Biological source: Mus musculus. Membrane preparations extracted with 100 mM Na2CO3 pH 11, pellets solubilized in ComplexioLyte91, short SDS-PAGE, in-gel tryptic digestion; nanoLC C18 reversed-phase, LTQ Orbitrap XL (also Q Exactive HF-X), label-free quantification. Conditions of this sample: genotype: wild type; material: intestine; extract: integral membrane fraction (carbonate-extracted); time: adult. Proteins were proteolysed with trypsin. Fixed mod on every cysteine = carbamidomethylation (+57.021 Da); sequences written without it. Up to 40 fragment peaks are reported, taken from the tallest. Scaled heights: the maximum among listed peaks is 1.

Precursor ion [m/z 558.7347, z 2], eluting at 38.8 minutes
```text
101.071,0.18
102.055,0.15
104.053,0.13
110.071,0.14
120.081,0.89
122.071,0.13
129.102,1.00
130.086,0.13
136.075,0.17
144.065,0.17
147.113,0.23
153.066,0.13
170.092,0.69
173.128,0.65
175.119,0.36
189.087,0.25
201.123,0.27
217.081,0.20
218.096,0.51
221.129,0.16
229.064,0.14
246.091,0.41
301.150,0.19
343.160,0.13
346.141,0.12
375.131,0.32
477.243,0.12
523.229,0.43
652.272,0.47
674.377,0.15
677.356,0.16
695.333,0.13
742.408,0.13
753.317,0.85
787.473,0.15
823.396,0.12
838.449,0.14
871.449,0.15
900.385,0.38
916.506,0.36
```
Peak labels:
  175.12 y1
  523.23 y4
  652.27 y5
  753.32 y6
  900.39 y7
  217.08 b2
  346.14 b3-H2O
  189.09 a2
  102.06 imm. E
  120.08 imm. F
Leading candidate: DTFTESCTR [confident]
Molecular formula: C44H69N13O19S
Monoisotopic mass: 1115.4553 Da
Mass error: -0.4 ppm
Explained intensity: 35%
Bonds covered: 5 of 8
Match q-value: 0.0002
Organism: Mus musculus
Observed mass: 1115.455 Da
Residues whose order the peaks leave open: D1-T2, S6-T8